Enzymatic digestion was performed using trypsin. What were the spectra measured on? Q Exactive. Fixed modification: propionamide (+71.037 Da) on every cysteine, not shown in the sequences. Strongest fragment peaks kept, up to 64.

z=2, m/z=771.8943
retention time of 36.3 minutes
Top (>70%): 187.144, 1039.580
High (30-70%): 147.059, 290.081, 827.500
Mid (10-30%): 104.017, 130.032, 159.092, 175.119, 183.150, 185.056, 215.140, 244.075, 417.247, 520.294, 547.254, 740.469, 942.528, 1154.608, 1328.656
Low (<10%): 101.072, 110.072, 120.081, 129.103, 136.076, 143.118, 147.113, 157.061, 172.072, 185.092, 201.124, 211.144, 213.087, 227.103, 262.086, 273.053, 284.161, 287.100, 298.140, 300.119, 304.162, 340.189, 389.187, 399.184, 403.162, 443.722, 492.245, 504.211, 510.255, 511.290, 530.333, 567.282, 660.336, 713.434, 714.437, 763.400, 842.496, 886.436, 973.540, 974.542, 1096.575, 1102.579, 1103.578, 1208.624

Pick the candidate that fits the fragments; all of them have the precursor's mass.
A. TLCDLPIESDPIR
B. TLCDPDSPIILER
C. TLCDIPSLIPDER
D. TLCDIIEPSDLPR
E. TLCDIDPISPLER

B
In terms of matched b and y ions, the counts are 8 for A, 14 for B, 9 for C, 8 for D and 10 for E.

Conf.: confident, 99%
What each peak is: 175.119 -> y1 | 183.150 -> int. PI-CO | 185.092 -> int. SP | 187.144 -> a2 | 211.144 -> int. PI | 213.087 -> int. DP | 215.140 -> b2 | 262.086 -> int. CD-CO | 290.081 -> int. CD | 300.119 -> int. PDS | 304.162 -> y2 | 389.187 -> b3 | 417.247 -> y3 | 504.211 -> b4 | 510.255 -> int. PDSPI | 511.290 -> y9-H2O 2+ | 520.294 -> y9 2+ | 530.333 -> y4 | 740.469 -> y6 | 827.500 -> y7 | 942.528 -> y8 | 1039.580 -> y9 | 1154.608 -> y10 | 1328.656 -> y11